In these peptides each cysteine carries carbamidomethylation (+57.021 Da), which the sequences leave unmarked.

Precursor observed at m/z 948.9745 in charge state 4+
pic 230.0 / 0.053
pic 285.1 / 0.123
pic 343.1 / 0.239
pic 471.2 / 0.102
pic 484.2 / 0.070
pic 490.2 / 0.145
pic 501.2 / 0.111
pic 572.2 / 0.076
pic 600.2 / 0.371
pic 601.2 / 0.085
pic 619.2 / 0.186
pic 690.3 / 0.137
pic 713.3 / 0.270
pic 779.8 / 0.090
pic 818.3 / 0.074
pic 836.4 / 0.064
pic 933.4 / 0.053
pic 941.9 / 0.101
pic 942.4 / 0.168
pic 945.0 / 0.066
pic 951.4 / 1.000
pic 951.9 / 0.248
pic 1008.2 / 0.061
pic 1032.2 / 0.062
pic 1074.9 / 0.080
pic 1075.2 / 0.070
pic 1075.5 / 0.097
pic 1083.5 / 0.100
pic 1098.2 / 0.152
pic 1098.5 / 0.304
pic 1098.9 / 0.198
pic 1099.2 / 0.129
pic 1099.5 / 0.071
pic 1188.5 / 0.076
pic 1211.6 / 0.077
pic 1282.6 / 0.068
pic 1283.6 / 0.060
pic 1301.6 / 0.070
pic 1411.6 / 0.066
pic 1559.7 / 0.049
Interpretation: SDANLAEADIIVVNGHEIKCIM[Oxidation]ATRNPEDLPWGK (weak)
Fragment assignments:
* 471.2 = y8++
* 484.2 = b5-NH3
* 501.2 = b5
* 572.2 = b6
* 600.2 = y5
* 601.2 = y5 isotope
* 713.3 = b14++
* 951.4 = b26+++
* 1008.2 = y26+++
* 1074.9 = y28+++
* 1075.5 = b20++
* 1098.5 = y29+++
* 1211.6 = y10

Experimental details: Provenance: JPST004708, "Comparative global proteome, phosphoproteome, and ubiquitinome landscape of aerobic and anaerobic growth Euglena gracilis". The sample comes from Euglena gracilis. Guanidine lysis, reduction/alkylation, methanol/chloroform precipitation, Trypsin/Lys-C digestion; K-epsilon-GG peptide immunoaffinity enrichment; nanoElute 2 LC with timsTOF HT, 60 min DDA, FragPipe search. Experimental condition: strain: NIES-48; material: cells; treatment: aerobic; medium: nitrogen-free modified Cramer-Myers medium pH 3.5; extract: K-epsilon-GG ubiquitin remnant peptide enrichment; method: timsTOF HT, 60 min gradient, DDA. The proteins had been digested by trypsin. The fragment scans are low resolution (about ±0.5 m/z).